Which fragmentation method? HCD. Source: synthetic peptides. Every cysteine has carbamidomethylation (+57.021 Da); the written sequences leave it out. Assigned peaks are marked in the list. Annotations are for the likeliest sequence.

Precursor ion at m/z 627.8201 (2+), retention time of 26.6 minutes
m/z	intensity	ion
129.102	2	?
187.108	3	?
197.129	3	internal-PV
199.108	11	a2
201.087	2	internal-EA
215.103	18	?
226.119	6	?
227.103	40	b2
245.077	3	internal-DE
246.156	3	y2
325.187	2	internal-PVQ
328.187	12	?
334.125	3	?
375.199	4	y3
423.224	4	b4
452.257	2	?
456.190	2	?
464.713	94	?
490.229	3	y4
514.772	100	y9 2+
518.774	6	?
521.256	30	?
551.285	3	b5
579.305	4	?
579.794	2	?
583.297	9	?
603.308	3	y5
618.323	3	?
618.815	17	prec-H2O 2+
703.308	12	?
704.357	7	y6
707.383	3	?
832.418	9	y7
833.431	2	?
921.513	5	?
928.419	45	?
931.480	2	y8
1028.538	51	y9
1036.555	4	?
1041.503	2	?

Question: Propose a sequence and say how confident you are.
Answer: PEPVQTLDEAR (99%)

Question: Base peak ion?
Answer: m/z 514.772 represents y9 2+, namely the last 9 residues (PVQTLDEAR), charge 2+.

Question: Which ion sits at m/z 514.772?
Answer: m/z 514.772 is labelled y9 2+, which refers to the last 9 residues (PVQTLDEAR), charge 2+.